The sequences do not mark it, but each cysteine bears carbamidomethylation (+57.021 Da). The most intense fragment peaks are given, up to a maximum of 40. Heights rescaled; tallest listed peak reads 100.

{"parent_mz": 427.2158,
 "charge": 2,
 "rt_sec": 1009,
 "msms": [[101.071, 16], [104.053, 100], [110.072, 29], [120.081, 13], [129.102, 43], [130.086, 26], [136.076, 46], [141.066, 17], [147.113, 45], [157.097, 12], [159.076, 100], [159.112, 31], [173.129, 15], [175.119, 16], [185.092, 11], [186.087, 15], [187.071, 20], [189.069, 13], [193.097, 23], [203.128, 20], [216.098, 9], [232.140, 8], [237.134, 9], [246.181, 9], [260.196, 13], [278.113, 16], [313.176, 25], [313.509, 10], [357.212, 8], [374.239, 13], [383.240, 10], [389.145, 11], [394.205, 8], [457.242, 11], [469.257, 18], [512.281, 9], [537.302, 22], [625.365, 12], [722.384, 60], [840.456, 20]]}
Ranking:
1. MGQYNLK (secure, 99%)
Molecular formula: C37H60N10O11S; Mass error: +0.8 ppm; Bond coverage: 6 of 6; Protein's organism: Salmo salar; Neutral mass: 852.417 Da; Stretches of unproven order: none
Peak labels: y1 (147.11) | y2 (260.20) | y3 (374.24) | y4 (537.30) | y6 (722.38) | b2 (189.07) | y1-H2O (129.10) | y1-NH3 (130.09) | y3-NH3 (357.21) | imm. Q (101.07) | imm. M (104.05) | imm. Y (136.08)

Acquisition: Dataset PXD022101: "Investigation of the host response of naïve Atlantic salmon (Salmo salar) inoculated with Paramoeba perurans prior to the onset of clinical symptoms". Species of origin: Salmo salar. Proteolytic enzyme: trypsin. Acquisition: HCD on Q Exactive.